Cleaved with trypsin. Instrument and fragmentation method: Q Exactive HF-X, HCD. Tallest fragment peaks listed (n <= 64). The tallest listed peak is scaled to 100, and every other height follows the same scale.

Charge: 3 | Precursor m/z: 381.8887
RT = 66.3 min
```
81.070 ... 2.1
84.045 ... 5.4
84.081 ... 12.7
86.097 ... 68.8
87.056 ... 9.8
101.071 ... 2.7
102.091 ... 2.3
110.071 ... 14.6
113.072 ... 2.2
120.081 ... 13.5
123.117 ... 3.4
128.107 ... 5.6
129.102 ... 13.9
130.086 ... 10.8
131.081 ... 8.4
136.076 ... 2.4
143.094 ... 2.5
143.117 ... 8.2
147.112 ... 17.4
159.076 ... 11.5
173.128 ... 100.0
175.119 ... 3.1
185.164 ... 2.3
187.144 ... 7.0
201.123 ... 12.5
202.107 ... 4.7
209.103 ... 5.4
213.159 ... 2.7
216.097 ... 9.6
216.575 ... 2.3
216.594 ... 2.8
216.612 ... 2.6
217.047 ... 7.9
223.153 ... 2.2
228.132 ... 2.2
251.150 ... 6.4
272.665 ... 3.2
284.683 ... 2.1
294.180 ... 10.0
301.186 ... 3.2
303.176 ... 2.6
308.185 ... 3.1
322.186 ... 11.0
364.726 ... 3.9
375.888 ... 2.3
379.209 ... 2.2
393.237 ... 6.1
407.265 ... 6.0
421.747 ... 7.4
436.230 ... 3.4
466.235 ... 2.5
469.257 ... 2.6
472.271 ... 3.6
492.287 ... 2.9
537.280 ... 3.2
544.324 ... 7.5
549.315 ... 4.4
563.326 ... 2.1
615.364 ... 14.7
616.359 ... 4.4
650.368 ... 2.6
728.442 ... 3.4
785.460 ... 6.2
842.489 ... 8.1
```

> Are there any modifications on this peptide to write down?
No, nothing to report.

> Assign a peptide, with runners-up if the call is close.
SLTGGIAHLFK
Conf.: 99%

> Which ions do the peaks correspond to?
84.081 = Imm-K-NH3, 86.097 = Imm-L/I, 110.071 = Imm-H, 120.081 = Imm-F, 129.102 = y1-H2O, 130.086 = y1-NH3, 131.081 = internal TG-CO, 147.112 = y1, 159.076 = internal TG, 173.128 = a2, 201.123 = b2, 209.103 = internal AH, 216.097 = internal TGG, 223.153 = internal HL-CO, 228.132 = internal GGI, 251.150 = internal HL, 272.665 = y4^2, 294.180 = y2, 308.185 = y5^2, 322.186 = internal IAH, 364.726 = y6^2, 375.888 = parent-H2O^3, 379.209 = internal GIAH, 393.237 = y7^2, 407.265 = y3, 421.747 = y8^2, 469.257 = internal AHLF, 472.271 = y9^2, 544.324 = y4, 615.364 = y5, 728.442 = y6, 785.460 = y7, 842.489 = y8

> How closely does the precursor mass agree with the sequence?
The theoretical value, m/z 381.8889, yields a relative error of -0.5 ppm.

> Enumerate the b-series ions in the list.
b2.

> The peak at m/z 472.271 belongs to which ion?
m/z 472.271, ion y9^2, the last 9 residues (TGGIAHLFK), charge 2+.